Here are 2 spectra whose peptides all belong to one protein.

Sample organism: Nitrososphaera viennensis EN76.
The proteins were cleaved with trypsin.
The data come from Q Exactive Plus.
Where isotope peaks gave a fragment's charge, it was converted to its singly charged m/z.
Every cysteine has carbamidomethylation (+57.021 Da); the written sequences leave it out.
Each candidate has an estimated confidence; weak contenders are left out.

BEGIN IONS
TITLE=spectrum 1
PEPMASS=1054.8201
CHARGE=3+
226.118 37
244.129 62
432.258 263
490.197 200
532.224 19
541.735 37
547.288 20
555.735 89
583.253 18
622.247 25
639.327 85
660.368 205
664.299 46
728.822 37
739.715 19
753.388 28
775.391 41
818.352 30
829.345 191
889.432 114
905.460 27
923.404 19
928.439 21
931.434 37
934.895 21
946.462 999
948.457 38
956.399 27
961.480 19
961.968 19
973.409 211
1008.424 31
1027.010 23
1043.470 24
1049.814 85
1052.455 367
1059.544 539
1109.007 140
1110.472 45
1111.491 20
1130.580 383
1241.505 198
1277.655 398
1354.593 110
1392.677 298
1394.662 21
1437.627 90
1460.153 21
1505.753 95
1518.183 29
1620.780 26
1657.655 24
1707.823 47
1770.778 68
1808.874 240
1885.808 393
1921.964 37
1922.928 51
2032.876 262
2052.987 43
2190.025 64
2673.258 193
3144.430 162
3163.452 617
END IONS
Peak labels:
432.26,y3
547.29,y4
660.37,y5
775.39,y6
889.43,y7
946.46,y8
1059.54,y9
1130.58,y10
1277.66,y11
639.33,y11^2
1392.68,y12
1505.75,y13
753.39,y13^2
1620.78,y14
1707.82,y15
1808.87,y16
1921.96,y17
961.48,y17^2
2052.99,y18
1027.01,y18^2
2190.03,y19
2673.26,y24
1394.66,y25^2
1460.15,y26^2
244.13,b2
490.20,b4
973.41,b9
1110.47,b10
555.74,b10^2
1241.51,b11
1354.59,b12
829.35,b15^2
1770.78,b16
1885.81,b17
2032.88,b18
1052.46,b19^2
1109.01,b20^2
928.44,y8-H2O
226.12,b2-H2O
1437.63,b13-H2O
934.90,b17-NH3^2
1008.42,b18-NH3^2
1043.47,b19-H2O^2
First choice: KDMDSGTTHHMITSDLDFAIGNDIDREK [0.99]

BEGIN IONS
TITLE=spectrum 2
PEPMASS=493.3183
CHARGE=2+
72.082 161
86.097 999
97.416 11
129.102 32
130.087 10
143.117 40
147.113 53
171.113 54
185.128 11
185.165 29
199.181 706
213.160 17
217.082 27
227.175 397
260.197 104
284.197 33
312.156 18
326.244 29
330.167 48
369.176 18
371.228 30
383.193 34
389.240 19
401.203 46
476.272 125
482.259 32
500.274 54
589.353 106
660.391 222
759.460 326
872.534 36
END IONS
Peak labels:
147.11,y1
260.20,y2
389.24,y3
476.27,y4
589.35,y5
660.39,y6
759.46,y7
227.18,b2
326.24,b3
129.10,y1-H2O
130.09,y1-NH3
371.23,y3-H2O
199.18,a2
143.12,VA-CO internal
171.11,VA internal
185.13,AI internal
185.17,LV-CO internal
213.16,LV internal
217.08,SE internal
284.20,LVA internal
312.16,ISE-H2O internal
330.17,ISE internal
401.20,AISE internal
72.08,immonium V
86.10,immonium L/I
First choice: LLVAISEIK [0.99]

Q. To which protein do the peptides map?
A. Small ribosomal subunit protein uS13 (rps13p, A0A060HPB0).

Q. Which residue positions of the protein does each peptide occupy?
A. LLVAISEIK (23-31), KDMDSGTTHHMITSDLDFAIGNDIDREK (85-112).

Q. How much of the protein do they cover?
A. 18% (37 of 211 residues).